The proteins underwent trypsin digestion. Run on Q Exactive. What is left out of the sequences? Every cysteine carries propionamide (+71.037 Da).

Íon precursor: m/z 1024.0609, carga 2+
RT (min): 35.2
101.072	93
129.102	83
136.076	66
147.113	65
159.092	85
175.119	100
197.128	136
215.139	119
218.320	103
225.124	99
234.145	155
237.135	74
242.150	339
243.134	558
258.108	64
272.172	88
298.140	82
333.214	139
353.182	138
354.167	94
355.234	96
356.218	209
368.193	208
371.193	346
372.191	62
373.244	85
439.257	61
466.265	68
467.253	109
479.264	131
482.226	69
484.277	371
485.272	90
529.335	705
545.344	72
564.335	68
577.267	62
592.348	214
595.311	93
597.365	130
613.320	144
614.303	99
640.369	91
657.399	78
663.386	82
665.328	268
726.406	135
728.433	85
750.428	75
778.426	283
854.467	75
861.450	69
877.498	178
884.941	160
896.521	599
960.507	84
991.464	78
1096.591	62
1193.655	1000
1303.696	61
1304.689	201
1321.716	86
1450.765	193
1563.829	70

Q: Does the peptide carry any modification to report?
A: No modification to report.

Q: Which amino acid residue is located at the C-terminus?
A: K, that is, lysine.

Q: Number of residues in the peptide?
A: 19 residues in total.

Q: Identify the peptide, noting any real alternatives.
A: LELQLEQPAEPAAQPVVSK (99%)

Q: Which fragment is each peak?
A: 1193.655 y12, 529.335 y5, 896.521 y9, 243.134 b2, 484.277 b4, 371.193 int ELQ, 242.150 int LQ, 356.218 b3, 368.193 int PAAQ, 1304.689 y13-NH3, 1450.765 y14, 234.145 y2, 333.214 y3, 353.182 int ELQ-H2O, 197.128 int PV, 726.406 b6, 597.365 b5, 215.139 a2, 467.253 b4-NH3, 225.124 b2-H2O, 355.234 int LQL, 101.072 immonium Q, 640.369 y6-NH3, 1321.716 y13, 728.433 y7, 129.102 y1-H2O, 298.140 int PAE, 657.399 y6, 854.467 b7, 1563.829 y15, 466.265 b4-H2O, 147.113 y1, 258.108 int EQ, 1096.591 y11, 1303.696 y13-H2O

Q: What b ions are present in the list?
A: b2, b3, b4, b5, b6 and b7.

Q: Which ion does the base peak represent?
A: The peak at m/z 1193.655 is the ion y12, which here means the last 12 residues (PAEPAAQPVVSK), charge 1+.

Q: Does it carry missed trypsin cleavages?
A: The peptide contains none.

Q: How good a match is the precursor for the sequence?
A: The m/z should be 1024.0571 in theory, so the error is +3.7 ppm.